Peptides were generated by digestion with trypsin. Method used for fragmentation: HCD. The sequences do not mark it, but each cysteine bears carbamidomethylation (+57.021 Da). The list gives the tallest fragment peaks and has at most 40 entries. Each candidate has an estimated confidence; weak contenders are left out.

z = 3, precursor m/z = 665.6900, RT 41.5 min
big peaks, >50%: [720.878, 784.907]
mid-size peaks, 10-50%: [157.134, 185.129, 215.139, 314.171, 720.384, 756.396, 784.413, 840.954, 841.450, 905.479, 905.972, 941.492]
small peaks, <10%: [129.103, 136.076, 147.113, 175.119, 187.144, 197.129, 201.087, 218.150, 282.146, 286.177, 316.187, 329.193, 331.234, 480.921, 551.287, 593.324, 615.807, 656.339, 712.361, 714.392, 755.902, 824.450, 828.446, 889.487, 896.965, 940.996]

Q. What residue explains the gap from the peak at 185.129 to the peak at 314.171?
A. With a residue mass of 129.043, glutamate (E) matches the gap of 129.042.

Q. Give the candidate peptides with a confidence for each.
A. LAEIGAPIQ[+0.9840]GNREELVER
Conf.: very likely, 90%
Not ruled out: LAEIGAPIQGN[+0.9840]REELVER (long shot, 5%)
The peaks do not settle the modification site.

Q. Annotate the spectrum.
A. y1 (175.119) | y9(2+) (551.287) | y10(2+) (615.807) | y12(2+) (720.878) | y13(2+) (756.396) | y14(2+) (784.907) | y15(2+) (841.450) | y16(2+) (905.972) | y17(2+) (941.492) | b2 (185.129) | b3 (314.171) | y12-17(2+) (712.361) | y16-18(2+) (896.965) | a2 (157.134) | a3 (286.177) | AE internal (201.087)

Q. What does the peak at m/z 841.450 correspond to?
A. mz=841.450; ion=y15(2+); description=the last 15 residues (IGAPIQGNREELVER), charge 2+